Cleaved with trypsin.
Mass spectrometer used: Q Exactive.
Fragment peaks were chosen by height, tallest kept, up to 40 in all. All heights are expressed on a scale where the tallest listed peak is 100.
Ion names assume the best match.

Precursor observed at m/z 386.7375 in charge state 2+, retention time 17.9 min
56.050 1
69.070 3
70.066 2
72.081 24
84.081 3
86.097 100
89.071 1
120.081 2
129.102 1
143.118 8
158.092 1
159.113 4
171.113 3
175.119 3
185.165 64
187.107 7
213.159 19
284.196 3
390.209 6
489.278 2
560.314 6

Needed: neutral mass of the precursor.
771.460 Da, which is the difference m/z − 1.00728 multiplied by 2.

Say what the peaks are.
86.097 immonium L/I | 185.165 a(2)+ | 72.081 immonium V | 213.159 b(2)+ | 143.118 internal VA-CO | 390.209 y(4)+ | 560.314 y(6)+ | 284.196 b(3)+ | 171.113 internal VA | 175.119 y(1)+ | 489.278 y(5)+ | 158.092 y(1)-NH3+

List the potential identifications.
1. IVAVGTGR | 99%

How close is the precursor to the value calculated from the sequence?
Compared with the calculated m/z (386.7374), the error amounts to +0.2 ppm.

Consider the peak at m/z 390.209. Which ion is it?
The ion y(4)+ accounts for m/z 390.209: the last 4 residues (GTGR), charge 1+.

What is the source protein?
Co-chaperonin GroES (groS, A0A0B6AN56), residues 39 to 46.